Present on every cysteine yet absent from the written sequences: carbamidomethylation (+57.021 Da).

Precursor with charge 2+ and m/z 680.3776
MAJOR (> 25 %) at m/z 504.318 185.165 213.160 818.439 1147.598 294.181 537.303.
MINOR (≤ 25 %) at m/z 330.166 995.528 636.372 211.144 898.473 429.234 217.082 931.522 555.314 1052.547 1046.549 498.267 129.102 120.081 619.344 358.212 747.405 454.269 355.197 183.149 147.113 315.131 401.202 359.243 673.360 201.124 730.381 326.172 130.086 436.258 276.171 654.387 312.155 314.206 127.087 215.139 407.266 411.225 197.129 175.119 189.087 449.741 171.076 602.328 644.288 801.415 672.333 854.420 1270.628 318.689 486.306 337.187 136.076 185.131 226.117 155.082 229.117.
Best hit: VITDIAQDPLFK (0.99)
Modifications: none | Precursor error: -2.9 ppm | Matched intensity: 73% | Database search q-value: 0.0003
Fragment assignments: 504.318: y4, 185.165: a2, 213.160: b2, 818.439: y7, 1147.598: y10, 294.181: y2, 330.166: int(ITD), 211.144: int(PL), 429.234: b4, 217.082: int(TD), 931.522: y8, 1046.549: y9, 129.102: y1-H2O, 120.081: Imm-F, 619.344: y5, 358.212: int(PLF), 747.405: y6, 183.149: int(PL-CO), 147.113: y1, 315.131: int(AQD), 401.202: int(TDIA), 201.124: int(DI-CO), 730.381: y6-NH3, 326.172: int(DPL), 130.086: y1-NH3, 276.171: y2-H2O, 312.155: int(ITD-H2O), 314.206: b3, 215.139: int(IT), 407.266: y3, 411.225: b4-H2O, 197.129: int(IT-H2O), 189.087: int(TD-CO), 801.415: y7-NH3, 486.306: y4-H2O, 229.117: int(DI)

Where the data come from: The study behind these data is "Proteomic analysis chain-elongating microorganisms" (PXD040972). Experimental condition: organism: Clostridium kluyveri-dominated enrichment culture; material: cell pellet; medium: mineral medium. Digestion protease: trypsin. The spectra come from Q Exactive, and fragmentation was by HCD.